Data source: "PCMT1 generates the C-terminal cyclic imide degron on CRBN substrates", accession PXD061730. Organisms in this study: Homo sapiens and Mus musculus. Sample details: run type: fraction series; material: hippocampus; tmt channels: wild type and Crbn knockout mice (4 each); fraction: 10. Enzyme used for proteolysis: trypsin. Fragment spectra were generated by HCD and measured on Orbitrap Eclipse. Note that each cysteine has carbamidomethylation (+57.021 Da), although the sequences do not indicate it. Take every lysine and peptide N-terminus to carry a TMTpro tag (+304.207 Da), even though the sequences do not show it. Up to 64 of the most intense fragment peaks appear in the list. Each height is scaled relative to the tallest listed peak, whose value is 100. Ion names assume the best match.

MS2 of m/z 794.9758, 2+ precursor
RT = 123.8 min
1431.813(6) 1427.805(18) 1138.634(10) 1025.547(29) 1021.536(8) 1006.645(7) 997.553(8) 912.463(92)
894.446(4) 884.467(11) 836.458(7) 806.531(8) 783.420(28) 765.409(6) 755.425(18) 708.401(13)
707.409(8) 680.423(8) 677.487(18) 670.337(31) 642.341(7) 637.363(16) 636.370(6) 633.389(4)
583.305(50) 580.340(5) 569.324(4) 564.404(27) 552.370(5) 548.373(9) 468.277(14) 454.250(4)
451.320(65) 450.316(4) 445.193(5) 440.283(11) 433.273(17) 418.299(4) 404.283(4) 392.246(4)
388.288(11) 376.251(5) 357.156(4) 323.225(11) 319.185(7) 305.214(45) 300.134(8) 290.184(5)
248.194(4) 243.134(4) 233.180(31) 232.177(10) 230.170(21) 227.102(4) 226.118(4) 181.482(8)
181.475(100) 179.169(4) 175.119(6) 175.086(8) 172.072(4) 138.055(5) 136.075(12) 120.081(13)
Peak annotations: immonium Y = 136.08, internal-LE = 243.13, cleaved tag = 305.21, a1 = 440.28, internal-DSLE = 445.19, y1 = 451.32, b1 = 468.28, y2 = 564.40, b2 = 583.31, a3 = 642.34, b3 = 670.34, y3 = 677.49, a4 = 755.43, b4-H2O = 765.41, b4 = 783.42, y4 = 806.53, a5 = 884.47, b5-H2O = 894.45, b5 = 912.46, a6 = 997.55, y6 = 1006.65, b6 = 1025.55, b7 = 1138.63
Interpretation: YDSLEILK (very high)
PTMs: only the fixed ones | Precursor error: +0.1 ppm | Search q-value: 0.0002 | Order not fixed by the main ion series: none